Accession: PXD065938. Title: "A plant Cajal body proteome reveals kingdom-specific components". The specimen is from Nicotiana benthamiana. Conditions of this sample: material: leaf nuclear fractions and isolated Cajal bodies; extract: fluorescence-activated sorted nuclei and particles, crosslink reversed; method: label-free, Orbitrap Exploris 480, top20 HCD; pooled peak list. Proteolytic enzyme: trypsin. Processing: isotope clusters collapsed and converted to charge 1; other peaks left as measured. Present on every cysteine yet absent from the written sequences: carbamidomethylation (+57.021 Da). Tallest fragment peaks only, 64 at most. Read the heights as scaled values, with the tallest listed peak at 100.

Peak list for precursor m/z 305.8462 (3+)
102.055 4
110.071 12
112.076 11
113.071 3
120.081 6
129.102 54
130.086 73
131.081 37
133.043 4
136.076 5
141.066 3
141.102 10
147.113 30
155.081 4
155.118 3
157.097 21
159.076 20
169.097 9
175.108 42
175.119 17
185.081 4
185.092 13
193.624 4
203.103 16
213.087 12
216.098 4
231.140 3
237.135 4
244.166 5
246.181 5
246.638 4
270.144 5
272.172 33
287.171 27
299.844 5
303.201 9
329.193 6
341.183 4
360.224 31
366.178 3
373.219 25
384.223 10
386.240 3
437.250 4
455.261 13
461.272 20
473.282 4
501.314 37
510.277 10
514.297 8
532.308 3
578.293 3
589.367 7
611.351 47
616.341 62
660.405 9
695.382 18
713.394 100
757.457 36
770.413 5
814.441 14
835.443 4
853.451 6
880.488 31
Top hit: KSAPATGGVK
Estimated confidence: very strong
Mods: none
Molecular formula: C39H70N12O13
Theoretical neutral mass: 914.5185 Da
Precursor mass error: -1.9 ppm
Explained intensity: 34%
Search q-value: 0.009
Neutral mass: 914.517 Da
Fragment annotation: 129.102 (y1-H2O+); 130.086 (y1-NH3+); 147.113 (y1+); 216.098 (internal-TGG); 231.140 (y5++); 246.181 (y2+); 270.144 (b3-NH3+); 287.171 (b3+); 299.844 (precursor-H2O+++); 303.201 (y3+); 341.183 (internal-APAT); 360.224 (y4+); 384.223 (b4+); 437.250 (b5-H2O+); 455.261 (b5+); 461.272 (y5+); 514.297 (y6-H2O+); 532.308 (y6+); 611.351 (y7-H2O+)